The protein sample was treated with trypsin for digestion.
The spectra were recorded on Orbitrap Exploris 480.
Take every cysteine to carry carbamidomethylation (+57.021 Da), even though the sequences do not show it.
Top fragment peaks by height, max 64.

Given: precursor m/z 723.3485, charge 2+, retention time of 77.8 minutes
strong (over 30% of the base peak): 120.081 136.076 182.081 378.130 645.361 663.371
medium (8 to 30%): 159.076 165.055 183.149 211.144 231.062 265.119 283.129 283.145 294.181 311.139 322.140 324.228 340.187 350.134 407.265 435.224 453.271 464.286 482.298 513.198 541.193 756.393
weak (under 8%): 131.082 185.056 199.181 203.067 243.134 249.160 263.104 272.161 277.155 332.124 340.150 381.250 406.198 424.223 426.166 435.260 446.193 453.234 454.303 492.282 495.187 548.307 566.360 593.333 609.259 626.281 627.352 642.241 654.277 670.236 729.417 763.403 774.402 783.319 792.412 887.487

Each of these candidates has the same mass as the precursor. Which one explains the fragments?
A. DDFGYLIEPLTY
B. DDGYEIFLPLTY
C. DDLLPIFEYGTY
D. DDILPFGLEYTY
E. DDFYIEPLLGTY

E, which is DDFYIEPLLGTY.

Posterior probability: 99%
Ions assigned: 182.081 y1, 283.129 y2, 340.150 y3, 453.234 y4, 663.371 y6, 792.412 y7, 231.062 b2, 378.130 b3, 541.193 b4, 654.277 b5, 783.319 b6, 265.119 y2-H2O, 322.140 y3-H2O, 435.224 y4-H2O, 548.307 y5-H2O, 645.361 y6-H2O, 774.402 y7-H2O, 887.487 y8-H2O, 203.067 a2, 350.134 a3, 513.198 a4, 626.281 a5, 131.082 GT-CO internal, 159.076 GT internal, 183.149 PL-CO internal, 211.144 PL internal, 243.134 IE internal, 249.160 YI-CO internal, 263.104 DF internal, 272.161 LGT internal, 277.155 YI internal, 283.145 FY-CO internal, 311.139 FY internal, 324.228 PLL internal, 340.187 IEP internal, 381.250 PLLG internal, 406.198 YIE internal, 424.223 FYI internal, 426.166 DFY internal, 453.271 IEPL internal, 482.298 PLLGT internal, 120.081 imm. F, 136.076 imm. Y